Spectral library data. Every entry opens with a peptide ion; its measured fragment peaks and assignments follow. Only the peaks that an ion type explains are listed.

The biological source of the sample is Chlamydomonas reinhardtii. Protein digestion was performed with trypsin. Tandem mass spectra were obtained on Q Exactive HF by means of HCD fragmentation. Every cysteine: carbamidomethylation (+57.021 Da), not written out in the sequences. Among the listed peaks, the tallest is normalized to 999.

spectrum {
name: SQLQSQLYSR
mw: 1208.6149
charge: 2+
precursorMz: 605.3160
# ProductMz | Int. | assignment
101.071 | 62 | imm. Q
136.076 | 53 | imm. Y
175.119 | 181 | y1
198.087 | 62 | b2-H2O
199.071 | 95 | b2-NH3
216.098 | 999 | b2
245.126 | 60 | y2-NH3
262.152 | 95 | y2
329.186 | 169 | b3
425.214 | 145 | y3
432.224 | 45 | y7-H2O++
538.303 | 94 | y4
666.361 | 94 | y5
753.389 | 452 | y6
863.427 | 58 | y7-H2O
864.422 | 85 | y7-NH3
881.445 | 372 | y7
994.533 | 407 | y8
}
Confidence: confident, 99%

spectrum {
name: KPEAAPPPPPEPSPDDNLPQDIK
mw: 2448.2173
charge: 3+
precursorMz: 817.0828
# ProductMz | Int. | assignment
129.102 | 90 | y1-H2O
147.113 | 140 | y1
157.097 | 136 | int PS-CO
185.092 | 229 | int PS
195.113 | 128 | int PP
227.102 | 102 | int PE
260.197 | 230 | y2
297.666 | 999 | b6++
324.154 | 242 | int PPE
341.146 | 171 | int PQD
346.192 | 595 | b7++
394.718 | 319 | b8++
421.208 | 197 | int PPPE
443.243 | 170 | b9++
454.230 | 111 | int LPQD
497.271 | 647 | b5
518.261 | 167 | int PPPPE
555.241 | 106 | int PDDNL
577.788 | 260 | y10++
594.325 | 497 | b6
600.336 | 655 | y5
615.314 | 188 | int PPPPPE
669.828 | 104 | y12++
691.373 | 131 | b7
788.433 | 198 | b8
831.397 | 84 | y15++
942.482 | 109 | y8
1111.582 | 349 | b11
1154.575 | 291 | y10
1241.584 | 80 | y11
1338.648 | 221 | y12
}
Confidence: confident, 99%

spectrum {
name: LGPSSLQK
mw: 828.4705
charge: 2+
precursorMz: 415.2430
# ProductMz | Int. | assignment
101.071 | 103 | imm. Q
127.087 | 160 | int GP-CO
129.102 | 316 | y1-H2O
130.086 | 209 | y1-NH3
143.118 | 221 | a2
147.113 | 322 | y1
155.082 | 139 | int GP
157.097 | 131 | int PS-CO
171.113 | 355 | b2
185.092 | 121 | int PS
242.113 | 121 | int GPS
242.150 | 91 | int LQ
254.113 | 84 | int PSS-H2O
257.161 | 135 | y2-H2O
258.144 | 251 | y2-NH3
272.125 | 81 | int PSS
275.172 | 199 | y2
330.190 | 999 | y6++
385.207 | 92 | int PSSL
388.255 | 106 | y3
475.287 | 271 | y4
513.264 | 75 | int PSSLQ
562.320 | 686 | y5
659.371 | 428 | y6
699.372 | 61 | y7-NH3
716.393 | 761 | y7
}
Confidence: confident, 99%

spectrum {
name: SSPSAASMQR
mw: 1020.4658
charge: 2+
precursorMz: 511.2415
# ProductMz | Int. | assignment
101.071 | 54 | imm. Q
112.087 | 43 | imm. R-NH3
131.082 | 43 | int SA-CO
147.076 | 290 | a2
157.097 | 403 | int SP-CO
158.091 | 85 | y1-NH3
159.076 | 56 | int SA
167.081 | 187 | int SP-H2O
175.071 | 167 | b2
175.119 | 527 | y1
185.092 | 365 | int SP
191.085 | 43 | int SM-CO
219.080 | 66 | int SM
238.118 | 195 | int PSA-H2O
254.114 | 75 | b3-H2O
256.128 | 138 | int PSA
286.150 | 51 | y2-NH3
303.179 | 41 | y2
327.165 | 60 | int PSAA
415.205 | 45 | y8-H2O++
424.208 | 444 | y8++
434.219 | 70 | y3
521.250 | 353 | y4
592.287 | 400 | y5
663.324 | 618 | y6
732.346 | 87 | y7-H2O
750.357 | 999 | y7
847.408 | 324 | y8
}
Confidence: confident, 99%

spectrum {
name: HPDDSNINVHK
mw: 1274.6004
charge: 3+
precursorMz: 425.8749
# ProductMz | Int. | assignment
110.072 | 999 | imm. H
129.102 | 194 | y1-H2O
130.086 | 90 | y1-NH3
147.113 | 136 | y1
235.119 | 188 | b2
266.161 | 106 | y2-H2O
284.172 | 199 | y2
328.115 | 48 | int PDD
332.135 | 106 | b3-H2O
351.177 | 66 | int NVH
383.241 | 59 | y3
447.165 | 49 | b4-H2O
465.173 | 125 | b4
480.260 | 54 | y4-NH3
497.285 | 151 | y4
534.193 | 85 | b5-H2O
552.206 | 90 | b5
610.367 | 50 | y5
638.255 | 184 | a6
648.234 | 90 | b6-H2O
666.246 | 114 | b6
}
Confidence: confident, 99%

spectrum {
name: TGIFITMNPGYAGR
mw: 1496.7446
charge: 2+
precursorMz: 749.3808
# ProductMz | Int. | assignment
120.081 | 459 | imm. F
136.076 | 102 | imm. Y
159.077 | 149 | b2
171.113 | 54 | int GI
175.119 | 202 | y1
197.128 | 48 | int IT-H2O
212.103 | 100 | int NP
215.140 | 90 | int IT
232.141 | 65 | y2
233.165 | 294 | int IF-CO
244.166 | 95 | a3
254.150 | 79 | b3-H2O
261.160 | 193 | int IF
272.160 | 723 | b3
303.177 | 97 | y3
318.181 | 89 | int GIF
344.199 | 61 | int FIT-H2O
362.207 | 88 | int FIT
391.235 | 138 | a4
401.219 | 72 | b4-H2O
419.229 | 265 | b4
523.263 | 61 | y5
603.288 | 76 | y6-NH3
620.315 | 593 | y6
717.332 | 55 | y7-NH3
734.358 | 348 | y7
865.397 | 385 | y8
966.446 | 999 | y9
1079.530 | 453 | y10
1226.599 | 334 | y11
}
Confidence: confident, 99%